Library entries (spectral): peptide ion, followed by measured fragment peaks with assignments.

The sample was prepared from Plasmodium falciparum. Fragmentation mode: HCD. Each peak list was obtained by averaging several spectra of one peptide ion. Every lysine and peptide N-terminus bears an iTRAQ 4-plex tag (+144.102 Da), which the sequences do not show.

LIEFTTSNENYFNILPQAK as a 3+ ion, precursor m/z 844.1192
587.36 ... 999 "y4"
136.08 ... 450 "Imm-Y"
291.22 ... 421 "y1"
362.25 ... 344 "y2"
500.32 ... 280 "b3"
700.45 ... 245 "y5"
647.39 ... 204 "b4"
145.11 ... 144 "tag ion"
375.20 ... 129 "int. FNI"
728.86 ... 127
294.19 ... 123 "y4++"
730.43 ... 120 "b5-H2O"
258.19 ... 117 "b1"
683.36 ... 117
262.12 ... 115 "int. FN"
796.44 ... 110
748.44 ... 108 "b5"
226.12 ... 102 "int. PQ"
473.29 ... 94 "y3-NH3"
371.28 ... 94 "b2"
993.54 ... 92
244.09 ... 88 "int. NE"
536.29 ... 84
590.31 ... 81
519.31 ... 81
490.31 ... 78 "y3"
110.07 ... 78
392.26 ... 78
463.30 ... 71
228.13 ... 69 "int. NI"
831.48 ... 67 "b6-H2O"
1179.60 ... 65 "b9"
226.08 ... 63 "int. NE-H2O"
200.14 ... 62 "int. NI-CO"
1293.64 ... 60 "b10"
348.24 ... 60
918.51 ... 58 "b7-H2O"
927.58 ... 57 "y7"
183.15 ... 57 "int. LP-CO"
552.33 ... 56
147.11 ... 55
813.46 ... 52
159.09 ... 52
849.49 ... 52 "b6"
250.12 ... 51 "int. NY-CO"
592.34 ... 49
297.16 ... 48 "int. PQA"
102.06 ... 47 "Imm-E"
230.20 ... 47 "a1"
211.14 ... 47 "int. LP"
319.25 ... 46
900.50 ... 45
619.40 ... 44 "a4"
129.10 ... 44
819.47 ... 44
228.18 ... 41
402.25 ... 41
244.18 ... 38
202.08 ... 37 "int. SN"
425.18 ... 36 "int. NYF"
585.36 ... 36
201.12 ... 36
278.11 ... 35 "int. NY"
175.12 ... 35
Probability: 99%

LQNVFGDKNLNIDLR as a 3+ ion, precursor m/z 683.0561
288.20 ... 999 "y2"
880.48 ... 210 "b13++"
145.11 ... 161 "tag ion"
565.34 ... 160 "y8++"
175.12 ... 150 "y1"
952.03 ... 148
136.08 ... 135
500.30 ... 120 "b3"
599.37 ... 112 "b4"
404.21 ... 88
886.98 ... 88 "y14-NH3++"
244.18 ... 87
766.43 ... 83 "b11++"
973.47 ... 82
110.07 ... 81
291.22 ... 76
551.28 ... 75
871.97 ... 73 "b13-NH3++"
677.38 ... 73 "precursor-NH3+++"
258.19 ... 71 "b1"
895.49 ... 70 "y14++"
652.87 ... 70 "b9++"
918.48 ... 63 "b7"
651.37 ... 62 "y10++"
831.46 ... 62 "y13++"
662.40 ... 60
842.49 ... 56
571.37 ... 56 "a4"
523.28 ... 55
724.90 ... 54 "y11++"
386.25 ... 52 "b2"
1161.60 ... 52
271.18 ... 51 "y2-NH3"
173.52 ... 51
775.45 ... 49
216.18 ... 47
230.20 ... 44 "a1"
630.36 ... 44 "y5"
356.19 ... 42
175.11 ... 42
308.11 ... 41
857.49 ... 38 "y7"
774.44 ... 35 "y12++"
1301.73 ... 35 "y10"
746.44 ... 35 "b5"
709.41 ... 34 "b10++"
280.11 ... 34
1014.53 ... 33
644.34 ... 32
271.10 ... 31
743.44 ... 31 "y6"
145.11 ... 30
886.49 ... 30 "y14-H2O++"
822.96 ... 30 "b12++"
158.09 ... 29 "y1-NH3"
243.11 ... 29 "int. QN"
900.98 ... 29
775.37 ... 28
1136.54 ... 28
879.99 ... 27
933.50 ... 27
129.10 ... 26
595.84 ... 26 "b8++"
228.13 ... 24 "int. NL"
Probability: 99%

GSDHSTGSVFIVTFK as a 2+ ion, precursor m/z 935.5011
404.19 ... 999 "b3"
291.22 ... 576 "y1"
559.32 ... 535
539.33 ... 479 "y3"
438.28 ... 373 "y2"
638.40 ... 267 "y4"
541.25 ... 261 "b4"
541.31 ... 224
658.39 ... 217
1119.52 ... 170 "b10"
855.37 ... 156 "b8-H2O"
110.07 ... 144 "Imm-H"
513.25 ... 136 "a4"
145.11 ... 130 "tag ion"
954.44 ... 125 "b9-H2O"
628.28 ... 123 "b5"
560.26 ... 117 "b10++"
972.45 ... 114 "b9"
898.55 ... 113 "y6"
488.29 ... 109
477.72 ... 108 "b9-H2O++"
926.50 ... 104 "precursor-H2O++"
486.73 ... 98 "b9++"
751.48 ... 88 "y5"
289.16 ... 83 "b2"
428.19 ... 81 "b8-H2O++"
610.27 ... 79 "b5-H2O"
1232.60 ... 73 "b11"
873.38 ... 66 "b8"
1141.68 ... 62 "y9"
437.19 ... 60 "b8++"
1329.75 ... 56 "y11"
600.29 ... 54 "a5"
306.19 ... 53
786.35 ... 51 "b7"
332.21 ... 51
274.15 ... 48
225.10 ... 46 "int. HS"
136.08 ... 46
1466.81 ... 45 "y12"
711.32 ... 44 "b6-H2O"
1242.72 ... 44 "y10"
175.12 ... 42
129.10 ... 42
402.19 ... 41
143.12 ... 41
693.31 ... 39
917.49 ... 39
228.18 ... 39
944.45 ... 38 "a9"
845.38 ... 38 "a8"
1101.51 ... 38 "b10-H2O"
202.13 ... 35 "b1"
551.26 ... 35 "b10-H2O++"
472.73 ... 35
716.34 ... 34
1091.52 ... 34 "a10"
173.50 ... 34
829.42 ... 33
258.19 ... 30
523.24 ... 30 "b4-H2O"
226.12 ... 29
1331.66 ... 29 "b12"
152.06 ... 29
Probability: 99%